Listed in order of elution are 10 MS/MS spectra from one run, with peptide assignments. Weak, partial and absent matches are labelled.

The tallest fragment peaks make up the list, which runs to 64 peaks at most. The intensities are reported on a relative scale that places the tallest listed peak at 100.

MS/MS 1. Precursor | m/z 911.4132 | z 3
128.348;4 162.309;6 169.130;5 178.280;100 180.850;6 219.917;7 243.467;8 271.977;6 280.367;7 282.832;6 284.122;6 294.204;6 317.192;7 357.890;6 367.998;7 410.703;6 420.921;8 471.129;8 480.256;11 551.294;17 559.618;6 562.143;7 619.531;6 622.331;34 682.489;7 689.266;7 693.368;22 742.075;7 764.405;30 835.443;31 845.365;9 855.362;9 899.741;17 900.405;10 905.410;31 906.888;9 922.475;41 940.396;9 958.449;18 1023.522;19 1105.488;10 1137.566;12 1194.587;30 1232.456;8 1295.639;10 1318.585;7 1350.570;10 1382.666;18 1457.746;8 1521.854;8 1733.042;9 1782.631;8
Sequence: AKEEGNDTIM[+15.9949]C[+71.0371]ASTGNTSAAAAAYAAR
Certainty: 0.90
Source protein: Threonine synthase (thrC, P04990)
Position in protein: 70-96
Fragment ions:
y3: 317.19
y4: 480.26
y5: 551.29
y6: 622.33
y7: 693.37
y8: 764.41
y9: 835.44
y10: 922.48
y11: 1023.52
y12: 1137.57
y13: 1194.59
y14: 1295.64
y15: 1382.67
b8: 845.37
b9: 958.45
b10: 1105.49
b12: 1350.57
b16^2: 855.36
b18-18^2: 940.40
precursor-18^3: 905.41

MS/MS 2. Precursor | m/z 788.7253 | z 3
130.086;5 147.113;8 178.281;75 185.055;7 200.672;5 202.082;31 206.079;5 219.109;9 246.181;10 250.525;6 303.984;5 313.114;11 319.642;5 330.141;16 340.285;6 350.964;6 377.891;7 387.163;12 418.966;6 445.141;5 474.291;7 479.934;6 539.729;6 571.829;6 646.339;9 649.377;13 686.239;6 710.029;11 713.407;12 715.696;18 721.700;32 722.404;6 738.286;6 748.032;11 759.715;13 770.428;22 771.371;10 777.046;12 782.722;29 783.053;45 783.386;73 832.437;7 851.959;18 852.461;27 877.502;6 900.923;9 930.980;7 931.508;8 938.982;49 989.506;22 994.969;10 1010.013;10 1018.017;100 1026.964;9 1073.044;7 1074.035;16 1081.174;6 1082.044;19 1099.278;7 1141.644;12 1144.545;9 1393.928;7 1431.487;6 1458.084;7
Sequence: SNQGTC[+71.0371]YNQRPIVSVGDEVVK
Certainty: 0.90
Source protein: DNA-directed RNA polymerase subunit beta (rpoB, P37870)
Position in protein: 718-738
Fragment ions:
y1: 147.11
y2: 246.18
y4: 474.29
y6: 646.34
y8: 832.44
y9: 931.51
y11: 1141.64
y12^2: 649.38
y13^2: 713.41
y14^2: 770.43
y15^2: 851.96
y16^2: 938.98
y17^2: 989.51
y18^2: 1018.02
y19^2: 1082.04
y19^3: 721.70
y20^3: 759.72
b2: 202.08
b3: 330.14
b4: 387.16
y1-17: 130.09
y19-18^2: 1073.04
b2-17: 185.06
b3-17: 313.11
precursor-18^3: 782.72
precursor-17^3: 783.05
precursor-17^3 isotope: 783.39
y15^2 isotope: 852.46

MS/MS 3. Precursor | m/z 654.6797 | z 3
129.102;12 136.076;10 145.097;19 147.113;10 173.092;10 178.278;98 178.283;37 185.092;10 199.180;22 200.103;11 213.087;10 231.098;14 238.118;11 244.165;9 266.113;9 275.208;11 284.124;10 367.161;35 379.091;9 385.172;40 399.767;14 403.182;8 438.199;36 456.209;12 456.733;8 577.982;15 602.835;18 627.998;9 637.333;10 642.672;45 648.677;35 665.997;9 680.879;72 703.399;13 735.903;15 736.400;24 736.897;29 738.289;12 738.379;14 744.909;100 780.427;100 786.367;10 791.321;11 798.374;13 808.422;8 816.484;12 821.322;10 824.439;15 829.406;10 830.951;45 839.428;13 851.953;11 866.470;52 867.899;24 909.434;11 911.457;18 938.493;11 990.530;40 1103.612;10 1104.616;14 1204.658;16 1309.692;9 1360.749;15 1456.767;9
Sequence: ETATAQGVTIC[+71.0371]IEEAVKK
Certainty: 0.90
Source protein: Catabolic NAD-specific glutamate dehydrogenase RocG (rocG, P39633)
Position in protein: 197-214
Fragment ions:
y1: 147.11
y2: 275.21
y6: 703.40
y7: 816.48
y8: 990.53
y9: 1103.61
y10: 1204.66
y10^2: 602.84
y12: 1360.75
y12^2: 680.88
y13^2: 744.91
y14^2: 780.43
y15^2: 830.95
y16^2: 866.47
y16^3: 577.98
b2: 231.10
b4: 403.18
y1-18: 129.10
y13-18^2: 735.90
y13-17^2: 736.40
b2-18: 213.09
b3-18: 284.12
b4-18: 385.17
b5-18: 456.21
precursor-18^3: 648.68
int TA-28: 145.10
int TA: 173.09
int AQ: 200.10
y13-17^2 isotope: 736.90

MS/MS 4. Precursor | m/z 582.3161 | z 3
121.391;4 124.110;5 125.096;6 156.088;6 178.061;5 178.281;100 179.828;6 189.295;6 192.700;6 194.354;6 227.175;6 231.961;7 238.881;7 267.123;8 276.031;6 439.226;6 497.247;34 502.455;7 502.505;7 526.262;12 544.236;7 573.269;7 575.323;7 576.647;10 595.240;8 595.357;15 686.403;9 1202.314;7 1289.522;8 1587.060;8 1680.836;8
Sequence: LRPDLVTM[Oxidation]DITMPVK
Certainty: 0.60
Fragment ions:
y5: 575.32
y9^2: 526.26
b5: 595.36
precursor-17^3: 576.65

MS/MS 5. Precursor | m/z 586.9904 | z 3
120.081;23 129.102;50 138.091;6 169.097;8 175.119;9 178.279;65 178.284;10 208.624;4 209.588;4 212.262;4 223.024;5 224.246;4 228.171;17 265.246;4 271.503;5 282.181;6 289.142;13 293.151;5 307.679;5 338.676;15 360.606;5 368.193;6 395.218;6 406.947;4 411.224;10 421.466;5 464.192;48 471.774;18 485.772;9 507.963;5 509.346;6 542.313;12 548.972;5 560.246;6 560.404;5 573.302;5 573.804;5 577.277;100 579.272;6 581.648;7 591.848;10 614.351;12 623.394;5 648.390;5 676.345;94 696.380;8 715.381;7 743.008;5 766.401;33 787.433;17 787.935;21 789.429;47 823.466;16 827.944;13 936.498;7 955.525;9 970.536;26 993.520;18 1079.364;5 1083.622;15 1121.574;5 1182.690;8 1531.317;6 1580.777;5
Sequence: VKPALEQGFIVLC[+71.0371]DR
Certainty: 0.90
Source protein: Thymidylate kinase (tmk, P37537)
Position in protein: 82-96
Fragment ions:
y1: 175.12
y3: 464.19
y4: 577.28
y4^2: 289.14
y5: 676.35
y5^2: 338.68
y6: 789.43
y6^2: 395.22
y7: 936.50
y8: 993.52
y9: 1121.57
y13^2: 766.40
b2: 228.17
b5: 509.35
b8: 823.47
b9: 970.54
b9^2: 485.77
b10: 1083.62
b10^2: 542.31
b11: 1182.69
b11^2: 591.85
b12^2: 648.39
y4-17: 560.25
int PA: 169.10
int PAL: 282.18
int PALE: 411.22
imm F: 120.08

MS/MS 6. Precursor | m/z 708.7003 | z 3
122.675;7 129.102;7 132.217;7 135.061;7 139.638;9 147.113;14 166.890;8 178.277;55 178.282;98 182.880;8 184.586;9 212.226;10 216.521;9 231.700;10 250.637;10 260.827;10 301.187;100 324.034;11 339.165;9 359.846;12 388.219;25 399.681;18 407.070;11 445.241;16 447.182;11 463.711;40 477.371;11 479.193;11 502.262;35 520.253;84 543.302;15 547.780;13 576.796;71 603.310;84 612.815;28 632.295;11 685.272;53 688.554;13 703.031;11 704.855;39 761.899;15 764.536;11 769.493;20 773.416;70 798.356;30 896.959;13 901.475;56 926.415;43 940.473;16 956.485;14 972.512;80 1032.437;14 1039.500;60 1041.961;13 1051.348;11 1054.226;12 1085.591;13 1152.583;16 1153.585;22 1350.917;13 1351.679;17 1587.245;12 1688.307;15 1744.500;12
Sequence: HNMSASGIQLLAQGITGGSPGK
Certainty: 0.99
Theoretical neutral mass: 2123.0793 Da
Source protein: 3'-5' exonuclease DinG (dinG, P54394)
Position in protein: 776-797
Fragment ions:
y1: 147.11
y3: 301.19
y4: 388.22
y5: 445.24
y6: 502.26
y7: 603.31
y9: 773.42
y10: 901.48
y11: 972.51
y12: 1085.59
y12^2: 543.30
b7: 685.27
b8: 798.36
b8^2: 399.68
b9: 926.42
b9^2: 463.71
b10: 1039.50
b10^2: 520.25
b11: 1152.58
b11^2: 576.80
b13: 1351.68
b14^2: 704.86
y1-18: 129.10
precursor-17^3: 703.03
b11 isotope: 1153.59

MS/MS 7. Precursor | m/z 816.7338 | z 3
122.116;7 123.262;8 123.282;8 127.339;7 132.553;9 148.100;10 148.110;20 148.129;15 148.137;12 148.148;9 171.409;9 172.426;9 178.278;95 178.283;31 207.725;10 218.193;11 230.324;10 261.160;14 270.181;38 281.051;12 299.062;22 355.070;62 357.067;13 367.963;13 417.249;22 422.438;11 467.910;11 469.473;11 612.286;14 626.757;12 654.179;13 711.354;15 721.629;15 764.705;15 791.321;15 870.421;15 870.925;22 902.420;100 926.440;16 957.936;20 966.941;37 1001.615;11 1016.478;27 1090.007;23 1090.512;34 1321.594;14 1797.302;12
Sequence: GVIFVEPGTEVYEGM[Oxidation]IVGEHNR
Certainty: 0.90
Theoretical neutral mass: 2447.1791 Da
Source protein: Large ribosomal subunit assembly factor BipA (bipA, O07631)
Position in protein: 510-531
Fragment ions:
y5: 612.29
y6: 711.35
y16^2: 902.42
y17^2: 966.94
y18^2: 1016.48
y19^2: 1090.01
y20^3: 764.71
b3: 270.18
b4: 417.25
y16-64^2: 870.42
y17-18^2: 957.94
y16-64^2 isotope: 870.93
y19^2 isotope: 1090.51

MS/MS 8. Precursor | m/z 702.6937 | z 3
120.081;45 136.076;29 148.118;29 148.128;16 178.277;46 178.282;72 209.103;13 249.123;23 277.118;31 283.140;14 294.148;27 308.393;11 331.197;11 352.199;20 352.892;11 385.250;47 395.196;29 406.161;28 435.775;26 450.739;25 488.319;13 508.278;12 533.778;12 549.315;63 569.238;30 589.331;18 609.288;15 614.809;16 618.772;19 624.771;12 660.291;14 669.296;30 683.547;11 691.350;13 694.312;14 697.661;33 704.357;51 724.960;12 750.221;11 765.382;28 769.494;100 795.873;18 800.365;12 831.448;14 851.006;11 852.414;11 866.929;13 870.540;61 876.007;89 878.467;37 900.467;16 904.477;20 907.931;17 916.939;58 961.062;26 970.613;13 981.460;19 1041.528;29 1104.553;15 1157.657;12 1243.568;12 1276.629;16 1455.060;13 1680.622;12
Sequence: QRM[+15.9949]DSLC[+71.0371]TDVTPAIILSR
Certainty: 0.60
Fragment ions:
y4: 488.32
y7: 769.49
y7^2: 385.25
y8: 870.54
y8^2: 435.78
b9^2: 569.24
b10^2: 618.77
b11^2: 669.30
b11-18^2: 660.29
Looks chimeric with: FEELYDHAAETVDTIAER [z=3] - b2 277.12, b3 406.16, y5 589.33, y6 704.36, y8 904.48, y10 1104.55

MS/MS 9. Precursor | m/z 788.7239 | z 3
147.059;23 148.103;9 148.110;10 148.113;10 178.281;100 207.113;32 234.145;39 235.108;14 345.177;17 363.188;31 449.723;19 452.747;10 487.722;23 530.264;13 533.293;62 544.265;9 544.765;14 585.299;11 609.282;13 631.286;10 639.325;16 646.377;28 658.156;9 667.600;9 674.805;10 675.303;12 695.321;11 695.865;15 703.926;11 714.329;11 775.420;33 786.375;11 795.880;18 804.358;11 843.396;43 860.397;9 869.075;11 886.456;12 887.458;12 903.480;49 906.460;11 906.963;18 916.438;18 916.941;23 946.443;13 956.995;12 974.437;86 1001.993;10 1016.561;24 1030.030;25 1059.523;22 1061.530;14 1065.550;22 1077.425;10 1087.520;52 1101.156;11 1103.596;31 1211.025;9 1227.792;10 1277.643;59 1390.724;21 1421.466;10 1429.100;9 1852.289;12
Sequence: LRGEESNGMIC[+71.0371]SLQELGIESK
Certainty: 0.90
Source protein: Phenylalanine--tRNA ligase beta subunit (pheT, P17922)
Position in protein: 111-131
Fragment ions:
y2: 234.15
y3: 363.19
y5: 533.29
y6: 646.38
y7: 775.42
y8: 903.48
y9: 1016.56
y10: 1103.60
y11: 1277.64
y11^2: 639.33
y12: 1390.72
y12^2: 695.87
b5: 585.30
b7: 786.38
b8: 843.40
b9: 974.44
b9^2: 487.72
b10: 1087.52
b10^2: 544.27
b11^2: 631.29
b12^2: 674.81
b16^2: 916.44
y3-18: 345.18
y8-17: 886.46
y17-17^2: 946.44
a10: 1059.52
b12^2 isotope: 675.30
y8-17 isotope: 887.46
b16^2 isotope: 916.94

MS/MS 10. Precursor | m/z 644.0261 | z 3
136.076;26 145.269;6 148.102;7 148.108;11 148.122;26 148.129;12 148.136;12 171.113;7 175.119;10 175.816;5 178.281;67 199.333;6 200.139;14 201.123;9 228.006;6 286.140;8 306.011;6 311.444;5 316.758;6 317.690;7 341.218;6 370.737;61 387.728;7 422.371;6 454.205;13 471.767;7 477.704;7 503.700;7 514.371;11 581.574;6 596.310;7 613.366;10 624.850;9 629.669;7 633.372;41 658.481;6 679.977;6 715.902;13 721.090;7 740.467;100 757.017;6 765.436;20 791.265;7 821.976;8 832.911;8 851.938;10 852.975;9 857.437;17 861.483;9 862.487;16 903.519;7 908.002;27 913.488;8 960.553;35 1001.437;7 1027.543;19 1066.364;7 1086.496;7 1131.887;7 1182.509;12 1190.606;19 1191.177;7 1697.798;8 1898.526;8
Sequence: GKGTVAVEDIGYPELILR
Certainty: 0.90
Theoretical neutral mass: 1929.0571 Da
Source protein: Glutathione-independent formaldehyde dehydrogenase (yycR, Q45604)
Position in protein: 16-33
Fragment ions:
y1: 175.12
y4: 514.37
y6: 740.47
y6^2: 370.74
y8: 960.55
b7: 613.37
b9: 857.44
b11: 1027.54
b12: 1190.61
int DIG: 286.14
imm Y: 136.08

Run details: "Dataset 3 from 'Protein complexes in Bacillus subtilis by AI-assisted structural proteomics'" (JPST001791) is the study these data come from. Taxonomy: Bacillus subtilis subsp. subtilis str. 168. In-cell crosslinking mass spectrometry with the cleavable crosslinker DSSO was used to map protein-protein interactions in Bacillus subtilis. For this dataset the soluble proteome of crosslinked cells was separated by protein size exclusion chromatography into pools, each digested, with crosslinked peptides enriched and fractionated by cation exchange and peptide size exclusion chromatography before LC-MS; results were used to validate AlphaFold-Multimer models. Sample conditions: strain: 168; material: cells, soluble proteome; treatment: in-cell crosslinking with DSSO; extract: crosslinked peptides enriched by cation exchange and size exclusion chromatography. Proteolysis: trypsin. Measured on Orbitrap Fusion Lumos.